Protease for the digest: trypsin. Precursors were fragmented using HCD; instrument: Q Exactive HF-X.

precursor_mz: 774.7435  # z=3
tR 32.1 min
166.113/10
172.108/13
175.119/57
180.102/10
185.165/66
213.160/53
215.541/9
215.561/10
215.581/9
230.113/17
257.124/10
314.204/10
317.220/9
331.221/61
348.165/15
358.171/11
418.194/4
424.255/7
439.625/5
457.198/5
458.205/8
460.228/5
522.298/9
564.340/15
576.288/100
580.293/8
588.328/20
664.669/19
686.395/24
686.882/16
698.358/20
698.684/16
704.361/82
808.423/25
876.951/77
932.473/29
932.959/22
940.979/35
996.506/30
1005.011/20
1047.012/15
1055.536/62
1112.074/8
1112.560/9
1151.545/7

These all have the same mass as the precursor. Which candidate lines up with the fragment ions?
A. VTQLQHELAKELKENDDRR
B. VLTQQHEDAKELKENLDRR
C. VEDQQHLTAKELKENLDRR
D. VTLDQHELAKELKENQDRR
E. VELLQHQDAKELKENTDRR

Pick B, VLTQQHEDAKELKENLDRR. A count of matched b and y ions gives 8 for A, 14 for B, 7 for C, 7 for D and 5 for E.

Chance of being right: 99%
Ions assigned:
175.119,y1
331.221,y2
166.113,y2²⁺
522.298,y8²⁺
686.395,y11²⁺
808.423,y13²⁺
876.951,y14²⁺
940.979,y15²⁺
1005.011,y16²⁺
1055.536,y17²⁺
1112.074,y18²⁺
213.160,b2
314.204,b3
996.506,b17²⁺
932.473,y15-NH3²⁺
1047.012,y17-NH3²⁺
424.255,b4-H2O
185.165,a2
230.113,int. TQ
257.124,int. QQ
358.171,int. TQQ